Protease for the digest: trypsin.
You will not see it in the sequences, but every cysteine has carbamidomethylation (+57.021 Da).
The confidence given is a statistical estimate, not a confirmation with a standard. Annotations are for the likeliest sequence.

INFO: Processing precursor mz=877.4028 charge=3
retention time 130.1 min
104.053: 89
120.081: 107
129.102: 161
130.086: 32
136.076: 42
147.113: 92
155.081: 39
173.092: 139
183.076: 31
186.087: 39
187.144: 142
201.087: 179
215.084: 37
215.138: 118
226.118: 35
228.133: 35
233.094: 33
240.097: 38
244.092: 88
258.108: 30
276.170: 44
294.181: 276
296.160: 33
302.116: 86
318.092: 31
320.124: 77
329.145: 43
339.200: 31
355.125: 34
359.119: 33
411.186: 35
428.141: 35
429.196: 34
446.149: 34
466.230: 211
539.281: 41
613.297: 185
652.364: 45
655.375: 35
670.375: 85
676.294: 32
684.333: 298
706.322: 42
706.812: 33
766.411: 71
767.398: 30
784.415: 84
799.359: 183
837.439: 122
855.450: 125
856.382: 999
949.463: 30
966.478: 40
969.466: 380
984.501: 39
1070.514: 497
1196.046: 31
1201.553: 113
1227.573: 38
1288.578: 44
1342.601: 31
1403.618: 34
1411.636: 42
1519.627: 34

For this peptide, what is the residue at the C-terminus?
Lysine (K)

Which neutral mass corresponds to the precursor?
2629.187 Da, where the mass equals 3 times (m/z − 1.00728).

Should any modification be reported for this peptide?
None to report.

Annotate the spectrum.
147.113	y1 +K
294.181	y2 +F
466.230	y4 +GD
613.297	y5 +F
684.333	y6 +A
799.359	y7 +D
856.382	y8 +G
969.466	y9 +L
1070.514	y10 +T
1201.553	y11 +M
1288.578	y12 +S
1403.618	y13 +D
201.087	b2 +EA
429.196	b4 +LD
670.375	b6 +KL
784.415	b7 +N
855.450	b8 +A
984.501	b9 +E
1227.573	b11 +QD
1342.601	b12 +D
129.102	y1-H2O
130.086	y1-NH3
276.170	y2-H2O
183.076	b2-H2O
296.160	b3-H2O
411.186	b4-H2O
539.281	b5-H2O
652.364	b6-H2O
766.411	b7-H2O
767.398	b7-NH3
837.439	b8-H2O
966.478	b9-H2O
1411.636	b13-H2O
706.322	b13-H2O++
706.812	b13-NH3++
173.092	a2
186.087	int(NA)
187.144	int(TL-CO)
215.084	int(MT-H2O)
215.138	int(TL)
228.133	int(LN)
233.094	int(MT)
240.097	int(EQ-H2O)
244.092	int(QD)
258.108	int(EQ)
302.116	int(SMT-H2O)
318.092	int(DDS)
320.124	int(SMT)
329.145	int(AEQ)
359.119	int(QDD)
446.149	int(QDDS)
104.053	M immonium
120.081	F immonium

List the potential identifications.
EALDKLNAEQDDSMTLGDAFGDFK - firm